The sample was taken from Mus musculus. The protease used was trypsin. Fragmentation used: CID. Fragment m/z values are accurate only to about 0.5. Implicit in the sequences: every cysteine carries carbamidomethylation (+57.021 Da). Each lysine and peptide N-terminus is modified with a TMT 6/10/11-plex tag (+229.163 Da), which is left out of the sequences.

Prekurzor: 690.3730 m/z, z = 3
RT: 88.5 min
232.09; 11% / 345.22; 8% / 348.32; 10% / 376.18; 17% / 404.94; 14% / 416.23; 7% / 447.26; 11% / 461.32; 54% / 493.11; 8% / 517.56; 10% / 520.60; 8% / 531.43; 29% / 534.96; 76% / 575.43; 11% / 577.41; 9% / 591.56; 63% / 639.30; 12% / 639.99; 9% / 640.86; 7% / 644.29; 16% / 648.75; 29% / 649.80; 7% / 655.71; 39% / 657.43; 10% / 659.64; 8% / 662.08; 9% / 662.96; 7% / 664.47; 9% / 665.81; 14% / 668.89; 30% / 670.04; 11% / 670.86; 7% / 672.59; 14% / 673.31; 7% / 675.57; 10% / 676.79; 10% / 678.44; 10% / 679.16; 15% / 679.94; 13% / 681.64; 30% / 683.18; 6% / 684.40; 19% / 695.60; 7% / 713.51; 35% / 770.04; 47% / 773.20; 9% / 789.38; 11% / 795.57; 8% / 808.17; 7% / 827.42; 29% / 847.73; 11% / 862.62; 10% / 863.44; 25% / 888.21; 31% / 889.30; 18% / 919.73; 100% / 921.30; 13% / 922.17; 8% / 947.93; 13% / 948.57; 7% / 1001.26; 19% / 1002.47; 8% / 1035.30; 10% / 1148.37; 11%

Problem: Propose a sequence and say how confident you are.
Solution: HAPCILFIDEIDAIGR
Assignment confidence: 99%

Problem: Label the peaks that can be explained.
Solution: 232.09: y2; 345.22: y3; 416.23: y4; 644.29: y6; 773.20: y7; 888.21: y8; 1001.26: y9; 1148.37: y10; 348.32: b4^2; 808.17: b5; 921.30: b6; 461.32: b6^2; 591.56: b8^2; 648.75: b9^2; 713.51: b10^2; 770.04: b11^2; 827.42: b12^2; 862.62: b13^2; 919.73: b14^2; 947.93: b15^2; 534.96: b3 or b7^2; 684.40: precursor-18^3; 889.30: y8 13C; 922.17: b6 13C